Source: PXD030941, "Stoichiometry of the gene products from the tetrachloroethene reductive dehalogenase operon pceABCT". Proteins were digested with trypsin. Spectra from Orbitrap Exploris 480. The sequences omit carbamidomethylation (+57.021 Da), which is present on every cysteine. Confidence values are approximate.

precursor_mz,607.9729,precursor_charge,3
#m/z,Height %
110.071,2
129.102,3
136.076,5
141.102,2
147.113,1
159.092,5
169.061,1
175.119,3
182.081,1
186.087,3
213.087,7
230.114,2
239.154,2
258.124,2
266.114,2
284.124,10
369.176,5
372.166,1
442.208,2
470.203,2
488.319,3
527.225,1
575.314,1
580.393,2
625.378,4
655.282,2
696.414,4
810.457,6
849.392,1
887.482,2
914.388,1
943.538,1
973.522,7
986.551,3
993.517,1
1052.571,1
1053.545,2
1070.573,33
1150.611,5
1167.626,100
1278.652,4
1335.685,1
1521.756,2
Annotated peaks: y1 (175.119), y4 (488.319), y5 (625.378), y6 (696.414), y7 (810.457), y8 (973.522), y9 (1070.573), y10 (1167.626), b2 (213.087), b3 (284.124), b4 (470.203), b5 (527.225), b6 (655.282), b8 (849.392), y9-H2O (1052.571), y9-NH3 (1053.545), y10-H2O++ (575.314), y11-NH3 (1278.652), y12-NH3 (1335.685), y13-NH3 (1521.756), b3-H2O (266.114), a4 (442.208), internal GQ (186.087), internal AW (258.124), internal WGQ (372.166), imm. H (110.071), imm. Y (136.076), imm. W (159.092)
Hits:
  DPAWGQPPYNAHTVLR, probability 0.99
Modified residues: none; Formula: C83H120N24O23; Intensity explained: 87%